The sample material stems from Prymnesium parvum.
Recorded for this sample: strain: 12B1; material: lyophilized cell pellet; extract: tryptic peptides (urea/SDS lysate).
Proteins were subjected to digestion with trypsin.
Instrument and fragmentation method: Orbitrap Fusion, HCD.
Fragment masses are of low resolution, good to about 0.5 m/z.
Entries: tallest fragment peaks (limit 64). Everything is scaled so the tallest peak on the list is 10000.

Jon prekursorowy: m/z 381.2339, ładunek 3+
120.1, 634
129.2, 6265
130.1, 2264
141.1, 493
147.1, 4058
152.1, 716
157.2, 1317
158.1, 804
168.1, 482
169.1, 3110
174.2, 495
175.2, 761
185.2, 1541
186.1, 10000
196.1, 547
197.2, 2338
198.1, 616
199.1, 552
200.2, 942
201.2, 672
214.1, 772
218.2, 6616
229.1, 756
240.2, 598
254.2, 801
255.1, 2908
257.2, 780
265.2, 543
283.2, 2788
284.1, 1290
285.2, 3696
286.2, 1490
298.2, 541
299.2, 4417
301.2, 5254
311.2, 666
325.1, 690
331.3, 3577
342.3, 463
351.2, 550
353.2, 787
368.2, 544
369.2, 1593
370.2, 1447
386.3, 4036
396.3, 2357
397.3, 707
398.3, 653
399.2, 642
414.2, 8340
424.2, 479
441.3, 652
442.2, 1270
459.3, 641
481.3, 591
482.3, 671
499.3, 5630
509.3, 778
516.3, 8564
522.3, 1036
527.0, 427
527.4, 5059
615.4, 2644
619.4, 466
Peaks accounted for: 147.1 is y1; 331.3 is y3; 459.3 is y4; 516.3 is y5; 257.2 is b5^2+; 129.2 is y1-H2O; 396.3 is b4-H2O; 414.2 is b4 or y8^2+; 442.2 is b9^2+ or y4-NH3; 397.3 is b4-H2O iso1
Top hit: DAKVVIGQAIK
Probability: 0.95
Modifications: none | Monoisotopic mass: 1140.6867 Da | Protein's organism: Prymnesium parvum | Residues whose order the peaks leave open: D1-V5, A9-I10